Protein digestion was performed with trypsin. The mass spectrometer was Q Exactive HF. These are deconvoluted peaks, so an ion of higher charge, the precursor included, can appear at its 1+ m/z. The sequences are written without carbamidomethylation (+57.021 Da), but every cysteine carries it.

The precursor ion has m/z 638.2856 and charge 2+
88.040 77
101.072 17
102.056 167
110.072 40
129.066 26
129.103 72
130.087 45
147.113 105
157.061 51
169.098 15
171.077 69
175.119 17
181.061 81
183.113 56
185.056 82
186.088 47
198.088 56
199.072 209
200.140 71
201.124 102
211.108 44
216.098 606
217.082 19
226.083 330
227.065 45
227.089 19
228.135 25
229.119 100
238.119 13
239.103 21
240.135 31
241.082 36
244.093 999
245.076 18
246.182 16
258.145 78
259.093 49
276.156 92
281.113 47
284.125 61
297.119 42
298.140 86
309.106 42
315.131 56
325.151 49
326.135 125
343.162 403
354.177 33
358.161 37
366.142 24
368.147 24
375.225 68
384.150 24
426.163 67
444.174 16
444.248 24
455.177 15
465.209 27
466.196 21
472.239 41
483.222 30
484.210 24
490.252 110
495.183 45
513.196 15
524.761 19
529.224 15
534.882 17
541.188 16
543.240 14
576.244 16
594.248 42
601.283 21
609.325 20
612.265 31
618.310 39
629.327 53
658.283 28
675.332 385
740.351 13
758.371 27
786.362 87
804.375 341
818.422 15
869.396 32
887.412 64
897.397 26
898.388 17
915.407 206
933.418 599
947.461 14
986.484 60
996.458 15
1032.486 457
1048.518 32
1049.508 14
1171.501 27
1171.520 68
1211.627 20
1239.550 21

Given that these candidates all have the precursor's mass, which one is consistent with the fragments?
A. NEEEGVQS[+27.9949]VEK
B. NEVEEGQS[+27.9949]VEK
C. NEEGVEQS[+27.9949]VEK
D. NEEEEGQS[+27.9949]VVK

NEVEEGQS[+27.9949]VEK (B).

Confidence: 90%
Peak identities: 101.072 = imm(Q); 102.056 = imm(E); 129.103 = y1-H2O; 130.087 = y1-NH3; 147.113 = y1; 186.088 = GQ internal; 201.124 = EV-CO internal; 211.108 = EV-H2O internal; 216.098 = a2; 226.083 = b2-H2O; 227.065 = b2-NH3; 229.119 = EV internal; 241.082 = EE-H2O internal; 244.093 = b2; 258.145 = y2-H2O; 259.093 = EE internal; 276.156 = y2; 297.119 = EGQ-H2O internal; 315.131 = EGQ internal; 325.151 = b3-H2O; 326.135 = b3-NH3; 343.162 = b3; 358.161 = EVE internal; 375.225 = y3; 444.174 = EEGQ internal; 455.177 = b4-NH3; 472.239 = y4-H2O; 490.252 = y4; 601.283 = y5-NH3; 618.310 = y5; 675.332 = y6; 786.362 = y7-H2O; 804.375 = y7; 915.407 = y8-H2O; 933.418 = y8; 1032.486 = y9